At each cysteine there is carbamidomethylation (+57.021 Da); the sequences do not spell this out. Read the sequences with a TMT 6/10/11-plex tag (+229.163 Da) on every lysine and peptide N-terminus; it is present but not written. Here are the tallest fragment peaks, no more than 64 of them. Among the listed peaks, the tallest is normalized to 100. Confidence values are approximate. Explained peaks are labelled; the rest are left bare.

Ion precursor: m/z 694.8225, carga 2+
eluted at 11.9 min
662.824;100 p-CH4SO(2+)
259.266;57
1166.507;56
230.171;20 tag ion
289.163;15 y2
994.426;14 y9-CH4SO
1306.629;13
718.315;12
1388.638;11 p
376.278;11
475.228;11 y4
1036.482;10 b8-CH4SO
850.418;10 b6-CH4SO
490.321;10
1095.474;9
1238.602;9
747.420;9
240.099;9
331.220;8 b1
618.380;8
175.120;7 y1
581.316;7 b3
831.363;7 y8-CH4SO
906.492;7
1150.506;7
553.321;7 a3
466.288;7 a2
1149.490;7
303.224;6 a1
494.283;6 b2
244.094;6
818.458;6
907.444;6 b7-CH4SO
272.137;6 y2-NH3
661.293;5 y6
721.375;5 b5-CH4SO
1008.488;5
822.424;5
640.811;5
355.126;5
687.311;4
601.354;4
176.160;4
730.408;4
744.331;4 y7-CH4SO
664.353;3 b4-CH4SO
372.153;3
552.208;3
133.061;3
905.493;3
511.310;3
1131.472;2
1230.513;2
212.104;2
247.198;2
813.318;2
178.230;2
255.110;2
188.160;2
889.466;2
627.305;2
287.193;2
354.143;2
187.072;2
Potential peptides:
#1 TYSM(ox)GEGENR (confidence 90%)
Modifications: oxidation on M4
Molecular formula: C53[13C]4H90N15[15N]O22S
Calculated monoisotopic mass: 1387.6241 Da
Bonds covered: 7 of 9
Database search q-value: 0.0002
Observed mass: 1387.630 Da
Residues whose order the peaks leave open: G5-E6, G7-E8

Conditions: Organism of origin: Bacillus subtilis PY79. Sample details: strain: PY79; material: mature spores; extract: high pH reversed-phase peptide fraction; fraction: 1. The proteins had been digested by trypsin. The mass spectrometer was Orbitrap Fusion.